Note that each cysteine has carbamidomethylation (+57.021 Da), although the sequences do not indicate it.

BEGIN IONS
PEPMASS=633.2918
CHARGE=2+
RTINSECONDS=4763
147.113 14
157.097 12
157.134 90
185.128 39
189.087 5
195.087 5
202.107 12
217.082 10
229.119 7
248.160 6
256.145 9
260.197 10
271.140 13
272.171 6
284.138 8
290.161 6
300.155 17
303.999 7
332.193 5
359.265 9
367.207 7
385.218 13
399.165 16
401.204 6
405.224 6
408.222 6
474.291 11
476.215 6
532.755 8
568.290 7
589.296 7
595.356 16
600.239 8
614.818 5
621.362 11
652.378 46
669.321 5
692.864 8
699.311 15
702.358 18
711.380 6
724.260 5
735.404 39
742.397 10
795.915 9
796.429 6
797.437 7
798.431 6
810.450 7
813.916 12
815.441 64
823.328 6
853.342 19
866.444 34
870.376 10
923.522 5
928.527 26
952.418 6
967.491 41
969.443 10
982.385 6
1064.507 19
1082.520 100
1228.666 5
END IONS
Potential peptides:
  GLLEMMEADEK | fairly high
Monoisotopic mass: 1264.5679 Da
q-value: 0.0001
Protein's organism: Bos taurus
Observed mass: 1264.569 Da
Residues the ladder does not order: G1-L3, M5-E10
Interpreted peaks:
m/z 853.342: y7
m/z 147.113: y1
m/z 982.385: y8
Another precursor seems to contribute: VGNPWDSNVLYGPLHTK (3+), giving b2 157.097, y2 248.160, b3 271.140, y3 385.218, y5 595.356, y6 652.378, y7 815.441, b8 870.376, y8 928.527, b9 969.443, b10 1082.520, y11 1228.666

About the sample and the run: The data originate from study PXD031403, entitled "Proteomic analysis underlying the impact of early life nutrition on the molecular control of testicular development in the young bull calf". This one is from Bos taurus. Experimental condition: material: testes parenchyma. Digestion protease: trypsin. Acquired on Q Exactive with HCD.